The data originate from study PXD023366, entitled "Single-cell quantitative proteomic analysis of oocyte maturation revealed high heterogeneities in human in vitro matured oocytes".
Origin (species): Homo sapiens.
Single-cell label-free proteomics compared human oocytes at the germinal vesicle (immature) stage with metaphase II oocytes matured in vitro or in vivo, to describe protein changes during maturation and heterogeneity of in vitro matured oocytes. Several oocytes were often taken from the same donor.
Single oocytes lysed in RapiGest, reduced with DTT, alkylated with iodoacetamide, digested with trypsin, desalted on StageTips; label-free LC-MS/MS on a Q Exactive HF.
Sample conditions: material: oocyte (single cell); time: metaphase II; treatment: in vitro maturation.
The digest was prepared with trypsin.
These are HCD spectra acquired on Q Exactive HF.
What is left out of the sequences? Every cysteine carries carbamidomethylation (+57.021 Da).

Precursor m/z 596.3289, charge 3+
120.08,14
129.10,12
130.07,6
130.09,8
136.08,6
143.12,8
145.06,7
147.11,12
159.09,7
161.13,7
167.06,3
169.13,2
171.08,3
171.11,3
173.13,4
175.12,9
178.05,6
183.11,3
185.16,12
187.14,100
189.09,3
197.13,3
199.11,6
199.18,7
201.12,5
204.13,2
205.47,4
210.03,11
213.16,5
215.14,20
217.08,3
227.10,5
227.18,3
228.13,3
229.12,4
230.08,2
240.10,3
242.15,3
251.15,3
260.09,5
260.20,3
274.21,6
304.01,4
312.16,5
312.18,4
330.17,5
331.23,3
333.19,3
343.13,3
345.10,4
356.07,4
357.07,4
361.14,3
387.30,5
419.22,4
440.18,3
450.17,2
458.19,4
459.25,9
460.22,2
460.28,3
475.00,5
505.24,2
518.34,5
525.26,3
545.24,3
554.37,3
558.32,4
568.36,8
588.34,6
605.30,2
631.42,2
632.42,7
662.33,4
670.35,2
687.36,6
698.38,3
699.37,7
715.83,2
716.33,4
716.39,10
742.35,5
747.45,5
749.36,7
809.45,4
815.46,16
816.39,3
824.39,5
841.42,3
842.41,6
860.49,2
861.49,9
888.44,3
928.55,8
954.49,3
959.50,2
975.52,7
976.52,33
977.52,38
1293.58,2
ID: LGGNYGPTVLVQQEALK (99%)
Mods: none | Chemical formula: C80H131N21O25 | Theoretical neutral mass: 1785.9625 Da | Precursor mass error: +1.3 ppm | Backbone bonds with an ion: 11 of 16 | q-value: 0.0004 | Protein: Branched-chain-amino-acid aminotransferase, mitochondrial (BCAT2, O15382) | Location: 230-246 | Protein's organism: Homo sapiens | Precursor neutral mass: 1785.965 Da | Residues whose order the peaks leave open: L1-G2, N4-Y5, G6-V9
What each peak is: 129.10: y1-H2O; 130.09: y1-NH3; 136.08: imm Y; 143.12: a2; 147.11: y1; 171.11: b2; 228.13: b3; 260.20: y2; 331.23: y3; 460.28: y4; 505.24: b5; 545.24: b6-NH3; 588.34: y5; 698.38: y6-H2O; 699.37: y6-NH3; 716.39: y6; 742.35: b8-H2O; 815.46: y7; 841.42: b9-H2O; 842.41: b9-NH3; 928.55: y8